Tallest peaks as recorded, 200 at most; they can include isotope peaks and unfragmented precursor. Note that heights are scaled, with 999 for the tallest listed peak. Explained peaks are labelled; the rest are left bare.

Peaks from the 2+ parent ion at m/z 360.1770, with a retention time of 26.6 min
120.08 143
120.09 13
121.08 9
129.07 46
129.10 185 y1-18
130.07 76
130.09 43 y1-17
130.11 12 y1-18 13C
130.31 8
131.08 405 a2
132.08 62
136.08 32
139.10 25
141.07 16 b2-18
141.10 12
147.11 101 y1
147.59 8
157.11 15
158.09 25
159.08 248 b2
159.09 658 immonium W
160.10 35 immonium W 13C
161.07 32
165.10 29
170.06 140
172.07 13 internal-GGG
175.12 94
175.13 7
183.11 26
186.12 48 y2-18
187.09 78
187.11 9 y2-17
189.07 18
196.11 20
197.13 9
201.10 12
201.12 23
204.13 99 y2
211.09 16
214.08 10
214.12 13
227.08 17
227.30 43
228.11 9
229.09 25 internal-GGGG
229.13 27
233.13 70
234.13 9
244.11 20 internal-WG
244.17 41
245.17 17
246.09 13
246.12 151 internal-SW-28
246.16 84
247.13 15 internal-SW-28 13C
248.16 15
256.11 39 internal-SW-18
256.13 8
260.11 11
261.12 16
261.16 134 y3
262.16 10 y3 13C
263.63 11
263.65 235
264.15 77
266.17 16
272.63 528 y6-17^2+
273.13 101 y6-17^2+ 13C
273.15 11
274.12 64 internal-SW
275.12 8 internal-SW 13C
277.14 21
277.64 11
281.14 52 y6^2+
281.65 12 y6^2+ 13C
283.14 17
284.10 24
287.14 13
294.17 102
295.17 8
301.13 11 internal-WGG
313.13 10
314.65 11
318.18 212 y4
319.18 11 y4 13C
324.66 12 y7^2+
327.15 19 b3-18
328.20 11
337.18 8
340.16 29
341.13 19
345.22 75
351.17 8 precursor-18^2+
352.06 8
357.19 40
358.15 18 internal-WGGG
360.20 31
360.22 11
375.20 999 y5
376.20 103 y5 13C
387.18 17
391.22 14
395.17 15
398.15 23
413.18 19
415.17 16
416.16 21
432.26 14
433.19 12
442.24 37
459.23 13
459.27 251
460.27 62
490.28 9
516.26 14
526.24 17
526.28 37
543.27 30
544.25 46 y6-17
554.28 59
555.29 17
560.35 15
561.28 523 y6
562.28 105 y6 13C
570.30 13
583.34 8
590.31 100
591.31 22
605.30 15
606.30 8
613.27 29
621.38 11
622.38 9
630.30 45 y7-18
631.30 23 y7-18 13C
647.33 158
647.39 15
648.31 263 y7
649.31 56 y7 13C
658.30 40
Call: ASWGGGGK, probability 99%
Mods: none; Chemical formula: C31H46N10O10; Calculated mass: 718.3398 Da; Neutral mass: 718.339 Da; Order not fixed by the main ion series: none

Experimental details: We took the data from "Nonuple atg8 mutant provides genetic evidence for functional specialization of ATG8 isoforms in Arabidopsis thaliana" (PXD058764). Sample: Arabidopsis thaliana. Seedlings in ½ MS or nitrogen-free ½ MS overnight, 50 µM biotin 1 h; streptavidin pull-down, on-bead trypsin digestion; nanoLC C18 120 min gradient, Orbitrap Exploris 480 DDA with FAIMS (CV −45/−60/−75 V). Conditions of this sample: strain: Col-0; material: seedlings, 7-day-old; extract: streptavidin pull-down of biotinylated proteins, on-bead trypsin digest. Digestion enzyme: trypsin. Setup: Orbitrap Exploris 480, HCD.